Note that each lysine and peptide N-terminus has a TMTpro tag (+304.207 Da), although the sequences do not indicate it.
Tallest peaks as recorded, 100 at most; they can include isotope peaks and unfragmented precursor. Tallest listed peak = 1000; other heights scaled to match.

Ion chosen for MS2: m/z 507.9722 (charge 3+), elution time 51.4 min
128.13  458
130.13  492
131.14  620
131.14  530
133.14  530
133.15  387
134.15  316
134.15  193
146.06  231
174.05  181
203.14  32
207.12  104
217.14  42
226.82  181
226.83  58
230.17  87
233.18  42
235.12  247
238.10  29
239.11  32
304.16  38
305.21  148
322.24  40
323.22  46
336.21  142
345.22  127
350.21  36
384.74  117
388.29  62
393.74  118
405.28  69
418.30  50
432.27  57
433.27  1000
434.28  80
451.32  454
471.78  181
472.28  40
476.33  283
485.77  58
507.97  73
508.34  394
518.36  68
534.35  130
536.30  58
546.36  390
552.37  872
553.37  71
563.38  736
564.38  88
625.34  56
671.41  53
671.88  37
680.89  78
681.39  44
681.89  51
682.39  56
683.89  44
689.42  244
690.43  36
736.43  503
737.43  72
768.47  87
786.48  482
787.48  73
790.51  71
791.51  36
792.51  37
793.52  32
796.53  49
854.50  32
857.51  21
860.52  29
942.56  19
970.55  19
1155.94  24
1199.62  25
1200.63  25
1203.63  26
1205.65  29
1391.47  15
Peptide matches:
* QLW(+3.99)PHTK - good, 90%
Order not fixed by the main ion series: none
Labelled peaks: b1 = 433.27; y2 = 552.37; reporter = 131.14; reporter = 131.14; reporter = 133.14; b3 = 736.43; reporter = 130.13; y4 = 786.48; reporter = 128.13; y1 = 451.32; b2 = 546.36; reporter = 133.15; reporter = 134.15; int PH = 235.12; y3 = 689.42; reporter = 134.15; whole tag = 305.21; y3-H2O 2+ = 336.21; y2-H2O = 534.35; y3 2+ = 345.22; y4 2+ = 393.74; y4-H2O 2+ = 384.74; int PH-CO = 207.12; y4-H2O = 768.47; b1 isotope = 434.28; y4 isotope = 787.48; precursor 3+ = 507.97; b3 isotope = 737.43; y2 isotope = 553.37; a1 = 405.28; a2 = 518.36; b5 2+ = 485.77; b6 2+ = 536.30; y3-H2O = 671.41; int LW(+3.99) = 304.16; y3 isotope = 690.43; int HT = 239.11; b5 = 970.55

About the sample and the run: Cleavage enzyme: trypsin. The peptides were measured on Orbitrap Fusion Lumos.